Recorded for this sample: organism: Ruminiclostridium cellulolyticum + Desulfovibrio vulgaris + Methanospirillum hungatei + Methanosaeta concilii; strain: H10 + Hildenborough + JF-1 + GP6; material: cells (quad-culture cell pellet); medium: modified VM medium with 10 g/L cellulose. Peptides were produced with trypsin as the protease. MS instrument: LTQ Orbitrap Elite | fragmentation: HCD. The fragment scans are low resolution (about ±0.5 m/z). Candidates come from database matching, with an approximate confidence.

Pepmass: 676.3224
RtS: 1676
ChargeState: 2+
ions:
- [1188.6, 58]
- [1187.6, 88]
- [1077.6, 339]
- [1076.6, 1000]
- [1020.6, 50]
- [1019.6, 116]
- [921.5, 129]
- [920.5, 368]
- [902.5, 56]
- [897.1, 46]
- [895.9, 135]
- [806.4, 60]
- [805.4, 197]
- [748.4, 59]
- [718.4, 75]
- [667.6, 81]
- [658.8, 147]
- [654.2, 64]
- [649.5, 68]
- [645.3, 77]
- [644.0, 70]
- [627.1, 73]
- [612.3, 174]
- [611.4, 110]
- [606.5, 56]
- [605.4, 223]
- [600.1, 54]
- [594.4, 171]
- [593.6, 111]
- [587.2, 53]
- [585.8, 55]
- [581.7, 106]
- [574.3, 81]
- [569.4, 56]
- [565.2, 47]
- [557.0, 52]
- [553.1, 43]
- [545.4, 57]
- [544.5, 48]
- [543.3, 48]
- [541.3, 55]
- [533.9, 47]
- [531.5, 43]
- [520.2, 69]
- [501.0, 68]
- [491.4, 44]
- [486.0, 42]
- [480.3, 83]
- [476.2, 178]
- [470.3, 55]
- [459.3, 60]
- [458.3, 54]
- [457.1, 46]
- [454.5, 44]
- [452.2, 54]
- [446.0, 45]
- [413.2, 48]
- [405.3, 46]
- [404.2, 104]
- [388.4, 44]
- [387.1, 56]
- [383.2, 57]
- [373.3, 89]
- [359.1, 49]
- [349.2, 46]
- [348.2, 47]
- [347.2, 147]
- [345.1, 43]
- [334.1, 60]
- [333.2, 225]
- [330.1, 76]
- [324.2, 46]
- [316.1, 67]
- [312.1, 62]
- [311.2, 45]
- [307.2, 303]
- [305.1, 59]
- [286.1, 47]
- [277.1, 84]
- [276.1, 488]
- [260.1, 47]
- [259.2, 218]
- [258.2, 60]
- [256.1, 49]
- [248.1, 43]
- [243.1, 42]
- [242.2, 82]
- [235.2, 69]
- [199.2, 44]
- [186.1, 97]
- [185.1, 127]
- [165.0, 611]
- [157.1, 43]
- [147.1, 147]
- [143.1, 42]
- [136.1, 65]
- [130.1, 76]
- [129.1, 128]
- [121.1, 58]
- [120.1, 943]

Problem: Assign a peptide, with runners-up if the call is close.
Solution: FQGVDSIEEAEK (confidence 0.99)

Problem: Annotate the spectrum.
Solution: 129.1 -> y1-H2O, 147.1 -> y1, 248.1 -> a2, 259.2 -> b2-NH3 or y2-NH3, 276.1 -> y2 or b2, 305.1 -> a3, 316.1 -> b3-NH3, 333.2 -> b3, 347.2 -> y3, 404.2 -> a4, 458.3 -> y4-H2O, 459.3 -> y4-NH3, 476.2 -> y4, 605.4 -> y5, 606.5 -> y5 M+1, 667.6 -> parent-H2O++, 718.4 -> y6, 805.4 -> y7, 806.4 -> y7 M+1, 902.5 -> y8-H2O, 920.5 -> y8, 921.5 -> y8 M+1, 1019.6 -> y9, 1020.6 -> y9 M+1, 1076.6 -> y10, 1077.6 -> y10 M+1, 1187.6 -> b11-H2O or y11-NH3

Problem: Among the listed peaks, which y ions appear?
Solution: y1, y3, y4, y5, y6, y7, y8, y9 and y10.